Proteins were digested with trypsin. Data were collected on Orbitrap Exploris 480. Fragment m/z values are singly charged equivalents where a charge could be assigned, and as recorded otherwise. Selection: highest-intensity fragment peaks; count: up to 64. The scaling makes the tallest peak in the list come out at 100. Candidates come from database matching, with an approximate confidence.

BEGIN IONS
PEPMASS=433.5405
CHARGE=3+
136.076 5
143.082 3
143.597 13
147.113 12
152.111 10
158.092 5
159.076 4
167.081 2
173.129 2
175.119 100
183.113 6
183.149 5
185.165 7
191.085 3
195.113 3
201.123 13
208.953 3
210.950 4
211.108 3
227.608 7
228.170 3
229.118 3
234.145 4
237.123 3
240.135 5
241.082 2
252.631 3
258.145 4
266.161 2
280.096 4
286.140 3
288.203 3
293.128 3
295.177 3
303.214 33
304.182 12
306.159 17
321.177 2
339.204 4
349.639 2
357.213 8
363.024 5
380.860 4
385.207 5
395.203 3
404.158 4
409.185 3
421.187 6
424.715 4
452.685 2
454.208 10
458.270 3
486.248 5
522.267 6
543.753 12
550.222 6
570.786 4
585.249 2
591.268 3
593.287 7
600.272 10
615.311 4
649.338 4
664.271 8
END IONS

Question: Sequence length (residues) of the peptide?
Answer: Its length is 10 residues.

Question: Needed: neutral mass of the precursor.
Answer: It comes to 1297.600 Da, via (m/z − 1.00728) × 3.

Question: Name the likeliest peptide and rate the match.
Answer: VKEVEEMC[Trioxidation]KR - good, 90%

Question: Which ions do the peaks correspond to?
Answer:
| m/z | ion |
|---|---|
| 175.119 | y1+ |
| 303.214 | y2+ |
| 152.111 | y2++ |
| 454.208 | y3+ |
| 227.608 | y3++ |
| 585.249 | y4+ |
| 293.128 | y4++ |
| 600.272 | y9++ |
| 228.170 | b2+ |
| 357.213 | b3+ |
| 158.092 | y1-NH3+ |
| 143.597 | y2-NH3++ |
| 591.268 | y9-H2O++ |
| 339.204 | b3-H2O+ |
| 201.123 | int. EV-CO |
| 211.108 | int. EV-H2O |
| 229.118 | int. EV |
| 240.135 | int. KE-H2O |
| 258.145 | int. KE |
| 280.096 | int. C[Trioxidation]K |

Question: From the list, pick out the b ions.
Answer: b2 and b3.

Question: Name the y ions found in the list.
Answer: y1, y2, y3, y4 and y9.

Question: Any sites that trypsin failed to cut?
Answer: 2, located after K2 and K9.

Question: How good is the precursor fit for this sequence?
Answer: Calculation gives m/z 433.5408, hence an error of -0.7 ppm.